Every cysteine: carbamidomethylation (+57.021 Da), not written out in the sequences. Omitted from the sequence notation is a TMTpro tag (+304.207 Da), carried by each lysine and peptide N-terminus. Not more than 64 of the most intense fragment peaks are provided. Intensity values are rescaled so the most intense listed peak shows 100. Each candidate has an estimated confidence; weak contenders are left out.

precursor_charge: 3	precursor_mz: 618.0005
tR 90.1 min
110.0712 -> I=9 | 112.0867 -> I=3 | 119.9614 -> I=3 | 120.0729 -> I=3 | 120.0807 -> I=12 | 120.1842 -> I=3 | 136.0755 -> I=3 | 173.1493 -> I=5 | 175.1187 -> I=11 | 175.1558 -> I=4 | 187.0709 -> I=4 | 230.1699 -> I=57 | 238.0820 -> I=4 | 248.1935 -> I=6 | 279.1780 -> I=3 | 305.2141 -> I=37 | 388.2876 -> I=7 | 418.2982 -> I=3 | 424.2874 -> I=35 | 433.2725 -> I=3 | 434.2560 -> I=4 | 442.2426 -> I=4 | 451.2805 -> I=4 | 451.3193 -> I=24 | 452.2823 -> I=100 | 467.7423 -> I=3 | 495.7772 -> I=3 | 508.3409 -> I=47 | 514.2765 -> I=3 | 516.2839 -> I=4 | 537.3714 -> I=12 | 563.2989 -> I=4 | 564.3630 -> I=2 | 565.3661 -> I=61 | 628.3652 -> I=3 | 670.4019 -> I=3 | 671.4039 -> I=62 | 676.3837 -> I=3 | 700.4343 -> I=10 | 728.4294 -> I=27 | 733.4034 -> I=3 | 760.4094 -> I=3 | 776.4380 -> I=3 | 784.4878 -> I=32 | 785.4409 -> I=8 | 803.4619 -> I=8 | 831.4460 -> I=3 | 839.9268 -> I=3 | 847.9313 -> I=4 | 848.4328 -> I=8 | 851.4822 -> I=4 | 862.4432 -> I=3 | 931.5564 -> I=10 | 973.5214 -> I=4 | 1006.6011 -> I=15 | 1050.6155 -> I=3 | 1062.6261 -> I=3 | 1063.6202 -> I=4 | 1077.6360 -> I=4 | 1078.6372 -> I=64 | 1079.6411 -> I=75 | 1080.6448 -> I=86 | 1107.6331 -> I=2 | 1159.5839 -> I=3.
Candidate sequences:
- EELGEAAAAFRVER - 90%
Mods: only the fixed ones; Elemental formula: C74[13C]7H131N21[15N]2O26; Calculated monoisotopic mass: 1850.9811 Da; Error: -0.8 ppm; Bond coverage: 6 of 13; From protein: U8 snoRNA-decapping enzyme (NUDT16, Q96DE0); Position in protein: 79-92; Taxon: Homo sapiens; Order not fixed by the main ion series: A6-E13
Peak identities: [(175.1187, "y1+"), (495.7772, "y9++"), (434.2560, "b1+"), (563.2989, "b2+"), (676.3837, "b3+"), (733.4034, "b4+"), (862.4432, "b5+"), (760.4094, "y6-NH3+"), (831.4460, "y7-NH3+"), (973.5214, "y9-NH3+"), (1159.5839, "y11-NH3+"), (112.0867, "imm R-NH3"), (120.0807, "imm F"), (305.2141, "intact tag")]

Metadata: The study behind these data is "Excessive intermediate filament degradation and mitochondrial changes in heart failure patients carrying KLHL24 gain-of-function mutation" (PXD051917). Sample: Homo sapiens. The digestion used trypsin. Instrument: Orbitrap Exploris 480, HCD.